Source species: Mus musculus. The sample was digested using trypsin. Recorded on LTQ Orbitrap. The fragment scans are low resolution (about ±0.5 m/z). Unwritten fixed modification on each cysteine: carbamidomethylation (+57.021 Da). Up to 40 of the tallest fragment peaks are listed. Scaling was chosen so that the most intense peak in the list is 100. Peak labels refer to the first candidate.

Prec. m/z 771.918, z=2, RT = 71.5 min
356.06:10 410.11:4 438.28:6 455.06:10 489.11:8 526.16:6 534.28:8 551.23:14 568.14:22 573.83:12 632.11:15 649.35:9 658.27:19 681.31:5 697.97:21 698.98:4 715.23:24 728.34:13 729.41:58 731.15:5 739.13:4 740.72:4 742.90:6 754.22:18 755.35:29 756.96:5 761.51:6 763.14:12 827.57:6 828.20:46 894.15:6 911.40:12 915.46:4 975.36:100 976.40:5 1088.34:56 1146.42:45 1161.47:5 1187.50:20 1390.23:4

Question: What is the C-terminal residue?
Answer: Lysine, i.e. K.

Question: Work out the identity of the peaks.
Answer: 632.11 is y5, 731.15 is y6 +V, 828.20 is y7 +P, 975.36 is y8 +F, 1088.34 is y9 +I, 1187.50 is y10 +V, 658.27 is y11++ +Q, 356.06 is b3 +LNQ, 455.06 is b4 +V, 568.14 is b5 +I, 715.23 is b6 +F, 911.40 is b8 +PV, 1161.47 is b10 +SY, 649.35 is y11-H2O++, 551.23 is b5-NH3, 976.40 is y8 isotope

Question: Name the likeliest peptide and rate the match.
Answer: LNQVIFPVSYNDK[Label:13C(6)], 99%

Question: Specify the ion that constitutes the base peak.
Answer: m/z 975.36 is identified as y8, representing the last 8 residues (FPVSYNDK), charge 1+.

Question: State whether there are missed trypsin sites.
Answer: None were missed.